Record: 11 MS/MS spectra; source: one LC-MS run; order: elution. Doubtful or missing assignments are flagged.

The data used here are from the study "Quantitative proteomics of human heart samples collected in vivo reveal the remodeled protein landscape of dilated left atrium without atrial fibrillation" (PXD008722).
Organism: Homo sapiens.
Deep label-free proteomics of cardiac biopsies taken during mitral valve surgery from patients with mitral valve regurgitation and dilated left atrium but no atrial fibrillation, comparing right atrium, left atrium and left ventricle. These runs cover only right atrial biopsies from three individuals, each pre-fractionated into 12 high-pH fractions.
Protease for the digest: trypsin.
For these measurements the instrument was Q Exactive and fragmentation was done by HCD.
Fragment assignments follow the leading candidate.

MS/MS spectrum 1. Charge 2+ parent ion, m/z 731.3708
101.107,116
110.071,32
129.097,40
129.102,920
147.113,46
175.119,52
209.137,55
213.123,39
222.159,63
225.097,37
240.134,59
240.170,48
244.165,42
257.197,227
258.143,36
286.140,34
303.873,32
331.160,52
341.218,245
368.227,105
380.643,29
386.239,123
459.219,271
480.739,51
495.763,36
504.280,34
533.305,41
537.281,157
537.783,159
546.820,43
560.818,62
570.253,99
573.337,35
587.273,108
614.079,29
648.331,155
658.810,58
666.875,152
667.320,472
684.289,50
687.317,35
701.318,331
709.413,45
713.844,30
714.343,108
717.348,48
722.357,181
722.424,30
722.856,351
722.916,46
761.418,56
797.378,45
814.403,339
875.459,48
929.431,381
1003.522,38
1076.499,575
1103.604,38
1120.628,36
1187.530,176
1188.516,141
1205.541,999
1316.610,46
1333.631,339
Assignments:
147.113,y1+
331.160,y3+
459.219,y4+
587.273,y5+
701.318,y6+
814.403,y7+
929.431,y8+
1076.499,y9+
1205.541,y10+
1333.631,y11+
667.320,y11++
257.197,b2+
386.239,b3+
533.305,b4+
648.331,b5+
761.418,b6+
875.459,b7+
1003.522,b8+
129.102,y1-H2O+
570.253,y5-NH3+
684.289,y6-NH3+
797.378,y7-NH3+
1187.530,y10-H2O+
1188.516,y10-NH3+
1316.610,y11-NH3+
658.810,y11-NH3++
240.170,b2-NH3+
368.227,b3-H2O+
101.107,a1+
722.357,p-H2O++
722.856,p-NH3++
240.134,internal-KE-H2O
258.143,internal-KE
Plausible peptides:
* KKEFDINQQN[-17.0265]SK | medium
* KKEFDINQQ[-17.0265]NSK | very low

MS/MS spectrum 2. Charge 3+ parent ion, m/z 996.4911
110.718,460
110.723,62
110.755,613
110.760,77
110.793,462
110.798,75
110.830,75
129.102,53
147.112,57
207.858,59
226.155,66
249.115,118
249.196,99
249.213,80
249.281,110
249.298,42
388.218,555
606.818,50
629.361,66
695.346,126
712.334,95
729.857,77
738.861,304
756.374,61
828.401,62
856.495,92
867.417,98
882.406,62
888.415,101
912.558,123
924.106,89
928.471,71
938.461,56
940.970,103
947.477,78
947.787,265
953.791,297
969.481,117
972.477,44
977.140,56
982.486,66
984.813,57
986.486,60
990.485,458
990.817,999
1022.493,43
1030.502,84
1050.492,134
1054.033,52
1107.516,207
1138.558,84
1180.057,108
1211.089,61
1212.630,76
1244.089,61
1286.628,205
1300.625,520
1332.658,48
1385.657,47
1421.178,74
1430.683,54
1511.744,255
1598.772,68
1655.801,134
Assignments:
147.112,y1+
388.218,y4+
629.361,y7+
928.471,y10+
1212.630,y13+
606.818,y13++
1511.744,y16+
756.374,y16++
1598.772,y17+
1655.801,y18+
828.401,y18++
940.970,y20++
969.481,y21++
1138.558,y25++
712.334,b8+
882.406,b10+
1050.492,b12+
1107.516,b13+
1332.658,b15+
695.346,b16++
738.861,b17++
888.415,b20++
1030.502,b23++
1180.057,b26++
1244.089,b28++
1300.625,b29++
1385.657,b31++
1421.178,b32++
129.102,y1-H2O+
729.857,b17-H2O++
1022.493,a12+
990.485,p-H2O+++
990.817,p-NH3+++
226.155,internal-PK
Plausible peptides:
* GPAGERGSP[+15.9949]GPAGPKGSP[+15.9949]GEAGRP[+15.9949]GEAGLP[+15.9949]GAK | low

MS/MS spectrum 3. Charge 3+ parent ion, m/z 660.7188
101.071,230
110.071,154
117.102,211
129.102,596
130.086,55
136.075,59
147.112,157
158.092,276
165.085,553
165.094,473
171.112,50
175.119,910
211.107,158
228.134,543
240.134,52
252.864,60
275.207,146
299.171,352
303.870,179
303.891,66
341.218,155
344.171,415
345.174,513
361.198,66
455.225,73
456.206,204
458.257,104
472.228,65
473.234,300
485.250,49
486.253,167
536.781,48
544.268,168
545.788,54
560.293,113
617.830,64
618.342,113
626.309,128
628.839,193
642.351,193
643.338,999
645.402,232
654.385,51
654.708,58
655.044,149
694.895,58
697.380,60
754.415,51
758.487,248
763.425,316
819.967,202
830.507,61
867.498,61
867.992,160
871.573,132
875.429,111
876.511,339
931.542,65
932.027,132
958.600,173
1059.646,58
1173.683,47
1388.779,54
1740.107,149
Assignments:
147.112,y1+
275.207,y2+
645.402,y5+
758.487,y6+
871.573,y7+
958.600,y8+
1059.646,y9+
1173.683,y10+
1388.779,y12+
694.895,y12++
763.425,y13++
819.967,y14++
876.511,y15++
228.134,b2+
341.218,b3+
129.102,y1-H2O+
130.086,y1-NH3+
754.415,y13-H2O++
867.498,y15-H2O++
867.992,y15-NH3++
932.027,y16-NH3++
211.107,b2-NH3+
545.788,b10-H2O++
654.385,p-H2O+++
654.708,p-NH3+++
101.071,Imm-Q
110.071,Imm-H
655.044,p-NH3+++ iso1
Plausible peptides:
* VQLLHSQNTSLINQKKK selected as M+1 | high

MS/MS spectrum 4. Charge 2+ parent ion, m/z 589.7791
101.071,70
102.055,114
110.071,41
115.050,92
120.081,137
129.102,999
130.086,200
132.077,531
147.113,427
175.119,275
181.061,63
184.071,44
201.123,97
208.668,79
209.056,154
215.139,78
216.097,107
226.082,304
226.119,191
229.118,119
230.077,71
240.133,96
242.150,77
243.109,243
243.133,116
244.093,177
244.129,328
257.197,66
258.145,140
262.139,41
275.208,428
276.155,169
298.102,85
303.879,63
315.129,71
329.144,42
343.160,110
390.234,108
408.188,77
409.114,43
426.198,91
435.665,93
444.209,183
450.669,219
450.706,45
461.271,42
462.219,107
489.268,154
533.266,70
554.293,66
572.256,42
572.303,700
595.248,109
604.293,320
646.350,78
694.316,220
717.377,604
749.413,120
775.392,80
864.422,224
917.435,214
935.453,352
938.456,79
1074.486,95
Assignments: no ion series assigned
Plausible peptides: no peptide assigned

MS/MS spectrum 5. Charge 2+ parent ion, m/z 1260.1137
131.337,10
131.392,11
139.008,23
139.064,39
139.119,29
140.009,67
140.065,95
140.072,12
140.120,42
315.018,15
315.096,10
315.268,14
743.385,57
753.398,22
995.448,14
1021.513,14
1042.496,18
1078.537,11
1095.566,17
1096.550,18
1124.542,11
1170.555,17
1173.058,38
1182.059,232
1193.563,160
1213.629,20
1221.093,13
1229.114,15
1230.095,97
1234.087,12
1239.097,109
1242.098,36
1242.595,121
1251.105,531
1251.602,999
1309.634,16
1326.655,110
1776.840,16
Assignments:
743.385,y7+
1042.496,y10+
1326.655,y13+
753.398,b9+
1021.513,b12+
1078.537,b13+
1193.563,b14+
1776.840,b20+
1173.058,b26++
1309.634,y13-NH3+
1251.105,p-H2O++
1251.602,p-NH3++
Plausible peptides:
* GASGPAGVRGPNGDAGRP[+15.9949]GEP[+15.9949]GLMGPR | very low
* GASGPAGVRGPNGDAGRP[+15.9949]GEPGLM[+15.9949]GPR | very low

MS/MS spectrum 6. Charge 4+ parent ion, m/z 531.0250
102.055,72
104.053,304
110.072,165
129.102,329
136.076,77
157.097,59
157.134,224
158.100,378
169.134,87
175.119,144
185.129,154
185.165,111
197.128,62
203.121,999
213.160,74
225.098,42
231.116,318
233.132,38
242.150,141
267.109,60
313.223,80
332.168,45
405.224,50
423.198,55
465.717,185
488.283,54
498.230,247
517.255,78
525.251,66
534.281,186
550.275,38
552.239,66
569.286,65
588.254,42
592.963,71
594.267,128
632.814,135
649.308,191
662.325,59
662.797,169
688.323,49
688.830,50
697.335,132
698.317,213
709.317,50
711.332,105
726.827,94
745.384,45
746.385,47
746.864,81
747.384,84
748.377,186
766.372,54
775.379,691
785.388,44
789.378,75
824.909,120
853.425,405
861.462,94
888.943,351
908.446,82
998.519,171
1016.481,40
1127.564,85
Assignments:
534.281,y4+
649.308,y5+
748.377,y6+
861.462,y7+
998.519,y8+
1127.564,y9+
632.814,y10++
697.335,y11++
746.864,y12++
775.379,y13++
517.255,y13+++
824.909,y14++
550.275,y14+++
853.425,y15++
569.286,y15+++
888.943,y16++
592.963,y16+++
231.116,b2+
129.102,y1-H2O+
766.372,y13-H2O++
203.121,a2+
157.097,internal-GV
157.134,internal-LA-CO
185.129,internal-LA
185.165,internal-VL-CO
213.160,internal-VL
242.150,internal-LAG
267.109,internal-EH
423.198,internal-GVEH
102.055,Imm-E
104.053,Imm-M
110.072,Imm-H
Plausible peptides:
* MVLAGVGVEHEHLVDC[+57.0215]ARK selected as M+1 | high

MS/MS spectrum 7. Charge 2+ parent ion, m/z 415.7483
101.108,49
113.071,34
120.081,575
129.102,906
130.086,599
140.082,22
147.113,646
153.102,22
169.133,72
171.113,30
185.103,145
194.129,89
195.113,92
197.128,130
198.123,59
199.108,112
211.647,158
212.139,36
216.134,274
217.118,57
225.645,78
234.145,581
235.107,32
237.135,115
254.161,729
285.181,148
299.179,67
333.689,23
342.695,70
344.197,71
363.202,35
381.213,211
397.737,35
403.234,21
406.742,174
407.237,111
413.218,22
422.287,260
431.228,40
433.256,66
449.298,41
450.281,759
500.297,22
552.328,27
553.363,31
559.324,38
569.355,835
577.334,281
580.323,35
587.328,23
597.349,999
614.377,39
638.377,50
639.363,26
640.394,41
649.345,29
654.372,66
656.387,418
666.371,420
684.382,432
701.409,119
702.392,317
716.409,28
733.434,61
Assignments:
147.113,y1+
234.145,y2+
381.213,y3+
577.334,y5+
733.434,y6+
254.161,b2+
450.281,b4+
225.645,b4++
597.349,b5+
299.179,b5++
684.382,b6+
342.695,b6++
129.102,y1-H2O+
130.086,y1-NH3+
216.134,y2-H2O+
217.118,y2-NH3+
363.202,y3-H2O+
559.324,y5-H2O+
716.409,y6-NH3+
237.135,b2-NH3+
433.256,b4-NH3+
580.323,b5-NH3+
666.371,b6-H2O+
333.689,b6-H2O++
422.287,a4+
569.355,a5+
656.387,a6+
406.742,p-H2O++
407.237,p-NH3++
169.133,internal-PV-CO
197.128,internal-PV
235.107,internal-FS
344.197,internal-PVF
431.228,internal-PVFS
500.297,internal-RPVF
101.108,Imm-K
120.081,Imm-F
Plausible peptides:
* PRPVFSK | high

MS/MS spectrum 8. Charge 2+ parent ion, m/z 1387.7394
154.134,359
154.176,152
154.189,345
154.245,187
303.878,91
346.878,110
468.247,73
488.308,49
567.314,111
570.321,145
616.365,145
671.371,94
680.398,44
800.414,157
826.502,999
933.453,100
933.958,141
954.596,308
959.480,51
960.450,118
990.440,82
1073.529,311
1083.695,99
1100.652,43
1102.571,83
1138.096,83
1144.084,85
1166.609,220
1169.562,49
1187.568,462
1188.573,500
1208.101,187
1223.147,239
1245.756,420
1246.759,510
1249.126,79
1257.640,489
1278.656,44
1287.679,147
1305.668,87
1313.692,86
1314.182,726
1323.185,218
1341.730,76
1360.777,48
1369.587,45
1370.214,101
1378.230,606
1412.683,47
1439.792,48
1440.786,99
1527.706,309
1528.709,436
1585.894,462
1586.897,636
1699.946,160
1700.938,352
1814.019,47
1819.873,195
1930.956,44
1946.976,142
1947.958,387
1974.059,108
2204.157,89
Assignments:
488.308,y4+
616.365,y5+
826.502,y7+
954.596,y8+
1245.756,y10+
1360.777,y11+
1585.894,y13+
1700.938,y14+
1814.019,y15+
1974.059,y16+
2204.157,y18+
1102.571,y18++
1138.096,y19++
1166.609,y20++
1223.147,y21++
1287.679,y22++
570.321,b6+
671.371,b7+
800.414,b8+
960.450,b9+
1073.529,b10+
1188.573,b11+
1528.709,b14+
1819.873,b16+
1947.958,b17+
1208.101,b21++
1257.640,b22++
1314.182,b23++
1278.656,y22-H2O++
1930.956,b17-NH3+
1249.126,b22-NH3++
1305.668,b23-NH3++
1378.230,p-H2O++
468.247,internal-PIQE
567.314,internal-PIQEV
680.398,internal-PIQEVL
1246.759,y10+ iso1
1586.897,y13+ iso1
Plausible peptides:
* AKELGATEC[+57.0215]IN[+0.9840]PQDYKKPIQEVLK selected as M+1 | very low
* AKELGATEC[+57.0215]INPQDYKKPIQEVLK selected as M+2 | very low
* AKELGATEC[+57.0215]INPQ[+0.9840]DYKKPIQEVLK selected as M+1 | very low

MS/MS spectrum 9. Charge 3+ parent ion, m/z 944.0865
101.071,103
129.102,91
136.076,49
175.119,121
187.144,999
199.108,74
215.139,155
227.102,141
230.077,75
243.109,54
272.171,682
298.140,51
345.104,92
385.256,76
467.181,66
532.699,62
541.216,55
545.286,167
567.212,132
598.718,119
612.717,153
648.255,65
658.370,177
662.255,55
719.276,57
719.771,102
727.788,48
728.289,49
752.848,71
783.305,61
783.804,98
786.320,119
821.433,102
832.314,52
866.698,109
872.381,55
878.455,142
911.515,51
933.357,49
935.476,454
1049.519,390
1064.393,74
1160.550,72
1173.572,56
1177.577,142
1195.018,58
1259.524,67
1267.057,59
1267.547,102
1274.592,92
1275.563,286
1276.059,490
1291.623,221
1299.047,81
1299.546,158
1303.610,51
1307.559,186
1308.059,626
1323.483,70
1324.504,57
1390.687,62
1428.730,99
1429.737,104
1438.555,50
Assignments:
175.119,y1+
272.171,y2+
385.256,y3+
545.286,y4+
658.370,y5+
821.433,y6+
878.455,y7+
935.476,y8+
1049.519,y9+
1177.577,y10+
1291.623,y11+
1390.687,y12+
1307.559,y22++
215.139,b2+
1438.555,b12+
1160.550,y10-NH3+
1274.592,y11-NH3+
1275.563,y22-CH4SO++
1299.047,y22-NH3++
187.144,a2+
199.108,internal-PE-CO
227.102,internal-PE
243.109,internal-NQ
298.140,internal-PEA
101.071,Imm-Q
136.076,Imm-Y
1276.059,y22-CH4SO++ iso1
1299.546,y22-NH3++ iso1
1308.059,y22++ iso1
Plausible peptides:
* TIPEAC[+57.0215]RGDM[+15.9949]MC[+57.0215]VNQNGGYLC[+57.0215]IPR selected as M+2 | low
* TIPEAC[+57.0215]RGDMM[+15.9949]C[+57.0215]VNQNGGYLC[+57.0215]IPR selected as M+2 | low

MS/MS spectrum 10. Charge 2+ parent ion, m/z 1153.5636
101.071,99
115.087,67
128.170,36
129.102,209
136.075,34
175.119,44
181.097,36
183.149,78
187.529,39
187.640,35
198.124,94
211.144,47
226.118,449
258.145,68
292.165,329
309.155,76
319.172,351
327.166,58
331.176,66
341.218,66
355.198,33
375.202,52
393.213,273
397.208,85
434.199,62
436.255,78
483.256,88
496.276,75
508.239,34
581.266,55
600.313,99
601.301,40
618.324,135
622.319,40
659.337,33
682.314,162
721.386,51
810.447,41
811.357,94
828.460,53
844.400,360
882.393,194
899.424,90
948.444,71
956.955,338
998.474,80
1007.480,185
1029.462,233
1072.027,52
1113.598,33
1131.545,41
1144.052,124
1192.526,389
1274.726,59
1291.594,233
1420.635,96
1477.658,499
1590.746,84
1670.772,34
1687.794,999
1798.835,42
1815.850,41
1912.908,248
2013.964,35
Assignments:
175.119,y1+
319.172,y3+
434.199,y4+
581.266,y5+
682.314,y6+
811.357,y7+
882.393,y8+
1029.462,y9+
1192.526,y10+
1291.594,y11+
1420.635,y12+
1477.658,y13+
1590.746,y14+
1687.794,y15+
844.400,y15++
1815.850,y16+
1912.908,y17+
956.955,y17++
2013.964,y18+
1007.480,y18++
292.165,b2+
393.213,b3+
618.324,b5+
828.460,b7+
1113.598,b10+
1670.772,y15-NH3+
1798.835,y16-NH3+
899.424,y16-H2O++
948.444,y17-NH3++
998.474,y18-H2O++
375.202,b3-H2O+
600.313,b5-H2O+
601.301,b5-NH3+
810.447,b7-H2O+
1144.052,p-H2O++
183.149,internal-PI-CO
198.124,internal-PQ-CO
211.144,internal-PI
226.118,internal-PQ
309.155,internal-TPQ-H2O
327.166,internal-TPQ
397.208,internal-PIGE
436.255,internal-PQPI
496.276,internal-PIGEV
622.319,internal-PQPIGE
659.337,internal-PIGEVY
101.071,Imm-Q
136.075,Imm-Y
Plausible peptides:
* YKTPQPIGEVYFAETFDSGR selected as M+1 | high

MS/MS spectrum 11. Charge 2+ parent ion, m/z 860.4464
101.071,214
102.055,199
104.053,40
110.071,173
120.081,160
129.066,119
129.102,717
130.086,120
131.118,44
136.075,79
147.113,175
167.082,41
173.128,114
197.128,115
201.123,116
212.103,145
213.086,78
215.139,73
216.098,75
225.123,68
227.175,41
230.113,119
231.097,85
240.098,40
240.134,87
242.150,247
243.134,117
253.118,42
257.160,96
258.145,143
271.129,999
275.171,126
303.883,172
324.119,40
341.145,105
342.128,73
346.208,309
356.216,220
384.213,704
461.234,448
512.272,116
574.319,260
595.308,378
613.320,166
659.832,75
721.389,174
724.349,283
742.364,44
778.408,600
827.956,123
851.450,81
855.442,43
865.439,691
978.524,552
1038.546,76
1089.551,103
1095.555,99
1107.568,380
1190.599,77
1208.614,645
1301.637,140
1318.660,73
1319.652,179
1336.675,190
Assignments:
147.113,y1+
275.171,y2+
346.208,y3+
461.234,y4+
574.319,y5+
721.389,y6+
778.408,y7+
865.439,y8+
978.524,y9+
1107.568,y10+
1208.614,y11+
1336.675,y12+
271.129,b2+
384.213,b3+
512.272,b4+
613.320,b5+
742.364,b6+
855.442,b7+
129.102,y1-H2O+
130.086,y1-NH3+
257.160,y2-H2O+
258.145,y2-NH3+
1089.551,y10-H2O+
1190.599,y11-H2O+
1318.660,y12-H2O+
1319.652,y12-NH3+
659.832,y12-H2O++
253.118,b2-H2O+
595.308,b5-H2O+
724.349,b6-H2O+
243.134,a2+
356.216,a3+
173.128,internal-LS-CO
201.123,internal-LS
212.103,internal-QT-H2O
213.086,internal-TE-H2O
227.175,internal-LL
230.113,internal-QT
231.097,internal-TE
242.150,internal-LQ
101.071,Imm-Q
102.055,Imm-E
120.081,Imm-F
Plausible peptides:
* [+27.9949]-ELLQTELSGFLDAQK | fairly high